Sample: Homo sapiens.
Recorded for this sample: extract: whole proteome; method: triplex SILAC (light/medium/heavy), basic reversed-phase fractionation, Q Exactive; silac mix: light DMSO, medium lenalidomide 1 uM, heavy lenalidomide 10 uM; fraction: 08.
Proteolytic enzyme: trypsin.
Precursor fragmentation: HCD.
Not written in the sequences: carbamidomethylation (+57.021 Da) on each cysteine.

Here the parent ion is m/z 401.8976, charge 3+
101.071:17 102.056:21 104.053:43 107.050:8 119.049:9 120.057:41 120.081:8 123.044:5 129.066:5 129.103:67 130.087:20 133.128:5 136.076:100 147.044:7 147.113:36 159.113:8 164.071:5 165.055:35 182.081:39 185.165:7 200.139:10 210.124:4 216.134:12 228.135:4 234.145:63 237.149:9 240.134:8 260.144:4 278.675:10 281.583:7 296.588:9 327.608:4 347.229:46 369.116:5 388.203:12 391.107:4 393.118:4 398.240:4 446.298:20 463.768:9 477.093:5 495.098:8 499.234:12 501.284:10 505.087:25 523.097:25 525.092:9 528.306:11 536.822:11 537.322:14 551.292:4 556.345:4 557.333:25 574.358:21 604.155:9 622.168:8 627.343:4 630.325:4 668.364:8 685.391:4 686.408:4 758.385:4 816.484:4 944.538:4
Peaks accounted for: 147.113 y1 +K | 234.145 y2 +S | 347.229 y3 +L | 446.298 y4 +V | 574.358 y5 +Q | 816.484 y7 +LE | 944.538 y8 +Q | 536.822 y9 2+ +K | 260.144 b2 +MK | 388.203 b3 +Q | 501.284 b4 +L | 630.325 b5 +E | 758.385 b6 +Q | 129.103 y1-H2O | 130.087 y1-NH3 | 216.134 y2-H2O | 556.345 y5-H2O | 557.333 y5-NH3 | 278.675 y5-H2O 2+ | 685.391 y6-H2O | 463.768 y8-H2O 2+ | 528.306 y9-NH3 2+ | 101.071 immonium Q | 102.056 immonium E | 104.053 immonium M | 537.322 y9 2+ M+1
Leading candidate: MKQLEQVLSK
Chance of being right: 99%
Calculated monoisotopic mass: 1202.6693 Da | Error: +1.4 ppm | Cleavages seen: 9 of 9 | Protein match: Transcription factor IIIB 90 kDa subunit (BRF1, Q92994) | Species: Homo sapiens | Order not fixed by the main ion series: none